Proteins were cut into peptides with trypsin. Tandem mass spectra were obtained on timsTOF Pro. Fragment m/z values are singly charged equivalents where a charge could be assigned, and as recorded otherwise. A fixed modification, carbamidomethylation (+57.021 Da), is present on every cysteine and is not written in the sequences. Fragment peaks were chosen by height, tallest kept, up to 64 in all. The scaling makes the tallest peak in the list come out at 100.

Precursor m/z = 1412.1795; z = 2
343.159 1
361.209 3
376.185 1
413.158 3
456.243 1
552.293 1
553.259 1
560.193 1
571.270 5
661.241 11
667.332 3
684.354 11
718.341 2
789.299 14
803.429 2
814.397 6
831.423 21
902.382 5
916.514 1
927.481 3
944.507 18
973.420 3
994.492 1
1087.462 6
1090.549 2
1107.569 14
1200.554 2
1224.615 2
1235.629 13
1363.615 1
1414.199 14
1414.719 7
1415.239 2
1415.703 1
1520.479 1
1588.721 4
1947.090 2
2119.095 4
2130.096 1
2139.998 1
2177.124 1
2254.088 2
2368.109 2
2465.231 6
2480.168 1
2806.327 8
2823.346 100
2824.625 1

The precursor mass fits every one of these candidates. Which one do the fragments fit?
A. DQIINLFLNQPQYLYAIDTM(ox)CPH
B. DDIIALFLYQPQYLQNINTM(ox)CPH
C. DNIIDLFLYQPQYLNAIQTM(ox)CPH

C; DNIIDLFLYQPQYLNAIQTM(ox)CPH.

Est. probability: 0.99
Assignments:
- 413.158: y3
- 560.193: y4
- 661.241: y5
- 789.299: y6
- 902.382: y7
- 973.420: y8
- 1087.462: y9
- 1200.554: y10
- 1363.615: y11
- 1588.721: y13
- 2139.998: y17
- 2368.109: y19
- 343.159: b3
- 456.243: b4
- 571.270: b5
- 684.354: b6
- 831.423: b7
- 944.507: b8
- 1107.569: b9
- 1235.629: b10
- 553.259: b5-H2O
- 667.332: b6-NH3
- 814.397: b7-NH3
- 927.481: b8-NH3
- 1090.549: b9-NH3
- 803.429: a7
- 916.514: a8
- 2823.346: prec
- 376.185: internal-DLF